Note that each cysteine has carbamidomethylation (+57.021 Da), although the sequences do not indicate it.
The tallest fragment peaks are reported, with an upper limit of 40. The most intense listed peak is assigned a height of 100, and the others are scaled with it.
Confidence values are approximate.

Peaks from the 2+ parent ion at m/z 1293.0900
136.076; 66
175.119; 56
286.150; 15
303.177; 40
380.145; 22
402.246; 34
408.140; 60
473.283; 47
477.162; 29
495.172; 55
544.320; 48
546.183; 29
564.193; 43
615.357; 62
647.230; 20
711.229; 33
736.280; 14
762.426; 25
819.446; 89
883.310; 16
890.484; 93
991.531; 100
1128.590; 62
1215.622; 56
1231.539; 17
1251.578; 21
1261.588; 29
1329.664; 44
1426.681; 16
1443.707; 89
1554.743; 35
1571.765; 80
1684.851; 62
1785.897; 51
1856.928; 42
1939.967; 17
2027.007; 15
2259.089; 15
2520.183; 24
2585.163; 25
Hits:
1. [Acetyl]-SDYSSM[Oxidation]ATLQNNSHTAGFAAAVQR, probability 0.99
PTMs: acetylation on the N-terminus and oxidation on M6
Calculated mass: 2584.1612 Da
Mass error: +1.6 ppm
Explained intensity: 91%
From protein: Far upstream element-binding protein 3 isoform X1 (LOC118277075, A0A9R0ERN0)
Ions assigned: {"136.076": "immonium Y", "175.119": "y1", "286.150": "y2-NH3", "303.177": "y2", "380.145": "a3", "402.246": "y3", "408.140": "b3", "473.283": "y4", "477.162": "b4-H2O", "495.172": "b4", "544.320": "y5", "564.193": "b5-H2O", "615.357": "y6", "711.229": "b6-H2O", "736.280": "b7-CH4SO", "762.426": "y7", "819.446": "y8", "883.310": "b8-H2O", "890.484": "y9", "991.531": "y10", "1128.590": "y11", "1215.622": "y12", "1329.664": "y13", "1426.681": "y14-NH3", "1443.707": "y14", "1554.743": "y15-NH3", "1571.765": "y15", "1684.851": "y16", "1785.897": "y17", "1856.928": "y18", "1939.967": "y19-CH4SO", "2027.007": "y20-CH4SO", "2585.163": "parent"}

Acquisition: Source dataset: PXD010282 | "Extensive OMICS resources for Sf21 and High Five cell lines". Species in the dataset: Spodoptera frugiperda and Trichoplusia ni. Experimental condition: strain: Sf21; material: cells; extract: tryptic peptides, high pH reversed-phase prefractionated; method: MaxQuant Andromeda peak list, HCD FTMS. For digestion, trypsin was used. These are deconvoluted peaks, so an ion of higher charge, the precursor included, can appear at its 1+ m/z.